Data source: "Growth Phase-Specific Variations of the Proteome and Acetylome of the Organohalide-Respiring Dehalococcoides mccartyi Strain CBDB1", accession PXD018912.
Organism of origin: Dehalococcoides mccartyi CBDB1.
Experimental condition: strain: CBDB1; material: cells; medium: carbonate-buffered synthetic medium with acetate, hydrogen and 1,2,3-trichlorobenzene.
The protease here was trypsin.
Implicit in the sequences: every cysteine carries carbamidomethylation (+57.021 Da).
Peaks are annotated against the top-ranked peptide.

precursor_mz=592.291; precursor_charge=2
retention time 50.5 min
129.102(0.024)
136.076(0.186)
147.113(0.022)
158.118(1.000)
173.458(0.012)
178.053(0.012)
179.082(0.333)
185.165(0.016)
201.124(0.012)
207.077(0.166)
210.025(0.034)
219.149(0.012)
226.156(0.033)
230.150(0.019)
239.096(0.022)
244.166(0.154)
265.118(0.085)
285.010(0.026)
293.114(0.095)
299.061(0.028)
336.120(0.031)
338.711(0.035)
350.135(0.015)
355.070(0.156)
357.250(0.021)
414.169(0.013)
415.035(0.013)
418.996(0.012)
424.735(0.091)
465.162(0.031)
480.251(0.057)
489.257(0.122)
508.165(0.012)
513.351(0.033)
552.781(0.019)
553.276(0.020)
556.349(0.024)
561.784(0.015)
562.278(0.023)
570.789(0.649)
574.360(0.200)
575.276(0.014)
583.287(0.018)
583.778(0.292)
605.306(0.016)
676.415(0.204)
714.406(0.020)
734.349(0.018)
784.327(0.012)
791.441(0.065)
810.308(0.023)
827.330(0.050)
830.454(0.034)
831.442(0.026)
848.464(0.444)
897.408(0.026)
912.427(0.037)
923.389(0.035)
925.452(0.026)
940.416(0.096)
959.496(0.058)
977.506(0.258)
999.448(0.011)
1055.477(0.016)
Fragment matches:
mz,ion
848.46,y(7)
179.08,a(1)
583.78,p-NH3(2+)
977.51,y(8)
676.42,y(5)
136.08,imm(Y)
207.08,b(1)
244.17,y(2)
489.26,y(8)(2+)
940.42,b(7)
424.74,y(7)(2+)
791.44,y(6)
959.50,y(8)-H2O
480.25,y(8)-H2O(2+)
827.33,b(6)
912.43,a(7)
923.39,b(7)-NH3
338.71,y(5)(2+)
830.45,y(7)-H2O
513.35,y(4)
226.16,y(2)-H2O
336.12,b(2)
465.16,EGDY internal
831.44,y(7)-NH3
129.10,y(1)-H2O
810.31,b(6)-NH3
147.11,y(1)
357.25,y(3)
583.29,p-H2O(2+)
414.17,b(6)(2+)
508.17,b(4)
Match: [+43.0058]-YEGDYRLPK (confidence 70%)
Observed mass: 1182.567 Da